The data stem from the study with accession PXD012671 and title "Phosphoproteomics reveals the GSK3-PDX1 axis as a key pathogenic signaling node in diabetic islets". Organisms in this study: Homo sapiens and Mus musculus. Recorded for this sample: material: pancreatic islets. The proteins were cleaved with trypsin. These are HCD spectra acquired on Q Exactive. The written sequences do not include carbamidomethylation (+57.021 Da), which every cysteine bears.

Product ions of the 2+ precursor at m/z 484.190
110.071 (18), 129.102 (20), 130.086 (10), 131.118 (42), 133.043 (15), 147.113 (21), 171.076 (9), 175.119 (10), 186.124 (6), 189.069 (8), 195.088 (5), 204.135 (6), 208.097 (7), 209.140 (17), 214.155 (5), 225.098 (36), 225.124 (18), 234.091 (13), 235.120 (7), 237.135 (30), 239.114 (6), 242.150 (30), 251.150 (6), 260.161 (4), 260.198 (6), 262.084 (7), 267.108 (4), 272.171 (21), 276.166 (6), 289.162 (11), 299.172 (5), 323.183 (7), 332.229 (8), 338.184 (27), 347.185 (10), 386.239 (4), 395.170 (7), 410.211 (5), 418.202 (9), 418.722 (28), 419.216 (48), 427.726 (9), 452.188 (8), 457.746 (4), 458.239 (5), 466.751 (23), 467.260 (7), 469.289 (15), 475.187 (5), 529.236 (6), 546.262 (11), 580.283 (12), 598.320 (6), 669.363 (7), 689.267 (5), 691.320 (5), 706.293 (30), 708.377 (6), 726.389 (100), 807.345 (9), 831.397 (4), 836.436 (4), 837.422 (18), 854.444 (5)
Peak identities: y1 +R at 175.119, y2 +N at 289.162, y3 +E at 418.202, y4 +Q at 546.262, y5 +C at 706.293, y6 +T at 807.345, b2 +CT at 262.084, y4-NH3 at 529.236, y5-NH3 at 689.267, y6-H2O++ at 395.170, a1 at 133.043, a2 at 234.091, precursor-H2O++ at 475.187
ID: CTCQENR
Reliability: near certain, 99%
Other candidates: -
Formula: C34H58N14O15S2; Share of listed intensity explained: 16%; Cleavages seen: 6 of 6; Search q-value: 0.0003; Protein match: Tubulointerstitial nephritis antigen-like (TINAGL1, Q9GZM7); Location: 125-131; Organism: Homo sapiens; Observed mass: 966.365 Da; Residues the ladder does not order: none
Apparently also in the isolation window: LQGAEHGKK [z=2] - y1 at 147.113, b2 at 242.150, b3 at 299.172, y3 at 332.229, y4 at 469.289, y6 at 669.363, y7 at 726.389, y8 at 854.444